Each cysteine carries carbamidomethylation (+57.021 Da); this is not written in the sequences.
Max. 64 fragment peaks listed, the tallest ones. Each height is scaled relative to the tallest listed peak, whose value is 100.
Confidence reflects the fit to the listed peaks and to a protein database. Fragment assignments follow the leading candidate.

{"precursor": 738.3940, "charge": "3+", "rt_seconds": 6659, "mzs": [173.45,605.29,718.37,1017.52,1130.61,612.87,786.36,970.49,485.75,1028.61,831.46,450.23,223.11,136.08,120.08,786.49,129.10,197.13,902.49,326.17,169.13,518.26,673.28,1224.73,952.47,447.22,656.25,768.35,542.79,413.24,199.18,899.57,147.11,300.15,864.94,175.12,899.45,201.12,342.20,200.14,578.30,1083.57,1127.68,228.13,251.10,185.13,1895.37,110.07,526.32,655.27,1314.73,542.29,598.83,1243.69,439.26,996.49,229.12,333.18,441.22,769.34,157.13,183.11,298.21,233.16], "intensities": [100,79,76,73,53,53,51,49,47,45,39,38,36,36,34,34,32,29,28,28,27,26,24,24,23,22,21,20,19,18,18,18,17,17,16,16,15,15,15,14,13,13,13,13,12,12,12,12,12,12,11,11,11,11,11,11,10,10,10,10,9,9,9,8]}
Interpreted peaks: y1-H2O (129.10), y1 (147.11), AI-CO internal (157.13), IS-H2O internal (183.11), AI internal (185.13), a2 (200.14), IS internal (201.12), b2 (228.13), ID internal (229.12), AIL internal (298.21), IDA internal (300.15), y3 (333.18), IID internal (342.20), AIID internal (413.24), y4 (447.22), y5 (518.26), y6 (605.29), b7-H2O (655.27), b7-NH3 (656.25), b7 (673.28), y7 (718.37), b8-H2O (768.35), b8-NH3 (769.34), b8 (786.36), y8 (831.46), b9 (899.45), y9 (902.49), b10-H2O (952.47), b10 (970.49), y10 (1017.52), b11 (1083.57), y11 (1130.61), y12 (1243.69), y13 (1314.73)
Rank 1: QVSDDGAILAIIDAIISANADK
Match confidence: firm, 99%
PTMs: none; Mass error: +0.7 ppm; Share of listed intensity explained: 53%; Organism: Sulfurospirillum multivorans; Precursor neutral mass: 2212.160 Da

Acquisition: The study covers Sulfurospirillum multivorans and Sulfurospirillum cavolei NBRC 109482. Cells lysed by bead mill; crude extract run briefly into SDS gel, band excised, reduced, alkylated, trypsin digested, ZipTip desalted; nano-LC C18 90 min gradient, Orbitrap Fusion DDA with HCD. Cleavage enzyme: trypsin. The measurements used Orbitrap Fusion as the mass spectrometer and HCD for fragmentation.